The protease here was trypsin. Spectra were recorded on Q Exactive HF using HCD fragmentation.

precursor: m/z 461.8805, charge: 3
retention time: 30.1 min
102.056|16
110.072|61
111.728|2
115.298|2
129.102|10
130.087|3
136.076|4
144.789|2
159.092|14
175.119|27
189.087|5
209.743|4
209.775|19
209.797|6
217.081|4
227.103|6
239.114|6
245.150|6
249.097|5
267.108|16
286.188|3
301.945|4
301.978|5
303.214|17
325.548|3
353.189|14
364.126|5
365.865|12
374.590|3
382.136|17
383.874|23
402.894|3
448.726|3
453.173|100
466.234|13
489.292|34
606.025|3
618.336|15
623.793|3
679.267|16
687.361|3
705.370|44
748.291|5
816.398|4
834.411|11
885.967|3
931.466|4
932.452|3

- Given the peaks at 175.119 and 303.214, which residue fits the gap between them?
  The observed gap, 128.095, agrees with the residue mass of lysine (K), 128.095.

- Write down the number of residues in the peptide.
  The peptide has 11 residues.

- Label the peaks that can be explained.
  175.12: y1 +R, 303.21: y2 +K, 489.29: y3 +W, 245.15: y3^2+, 618.34: y4 +E, 705.37: y5 +S, 353.19: y5^2+, 834.41: y6 +E, 931.47: y7 +P, 466.23: y7^2+, 623.79: y10^2+ +EDA, 267.11: b2 +HE, 382.14: b3 +D, 453.17: b4 +A, 679.27: b6 +PE, 286.19: y2-NH3, 687.36: y5-H2O, 816.40: y6-H2O, 249.10: b2-H2O, 364.13: b3-H2O, 748.29: b7-H2O, 239.11: a2, 189.09: int ES-CO, 217.08: int ES, 227.10: int PE, 102.06: immonium E, 110.07: immonium H, 159.09: immonium W

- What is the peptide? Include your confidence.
  * HEDAPESEWKR, 99%